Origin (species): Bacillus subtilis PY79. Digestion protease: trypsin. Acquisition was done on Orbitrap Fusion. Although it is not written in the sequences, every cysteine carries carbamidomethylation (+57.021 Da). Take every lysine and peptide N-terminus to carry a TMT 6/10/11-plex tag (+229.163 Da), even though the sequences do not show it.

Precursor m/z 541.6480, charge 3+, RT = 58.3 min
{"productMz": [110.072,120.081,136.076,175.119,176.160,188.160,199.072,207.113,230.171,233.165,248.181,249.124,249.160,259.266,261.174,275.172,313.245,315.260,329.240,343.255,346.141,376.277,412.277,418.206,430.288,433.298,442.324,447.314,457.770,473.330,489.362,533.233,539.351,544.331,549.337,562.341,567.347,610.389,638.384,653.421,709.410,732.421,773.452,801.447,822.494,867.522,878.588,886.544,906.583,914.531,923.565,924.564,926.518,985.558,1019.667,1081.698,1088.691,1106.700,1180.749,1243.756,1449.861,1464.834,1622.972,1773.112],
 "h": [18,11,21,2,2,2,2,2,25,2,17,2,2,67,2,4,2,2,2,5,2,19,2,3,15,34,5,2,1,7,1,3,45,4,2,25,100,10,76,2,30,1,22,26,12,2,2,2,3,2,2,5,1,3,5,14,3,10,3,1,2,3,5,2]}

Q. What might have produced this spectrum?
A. LSHAYLFEGK, firm, 99%

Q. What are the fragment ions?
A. [(376.277, "y1"), (433.298, "y2"), (562.341, "y3"), (709.410, "y4"), (822.494, "y5"), (985.558, "y6"), (343.255, "b1"), (430.288, "b2"), (567.347, "b3"), (638.384, "b4"), (801.447, "b5"), (914.531, "b6"), (457.770, "b6²⁺"), (544.331, "y3-H2O"), (412.277, "b2-H2O"), (549.337, "b3-H2O"), (275.172, "b3-H2O²⁺"), (315.260, "a1"), (539.351, "a3"), (610.389, "a4"), (773.452, "a5"), (110.072, "immonium H"), (120.081, "immonium F"), (136.076, "immonium Y"), (230.171, "intact tag")]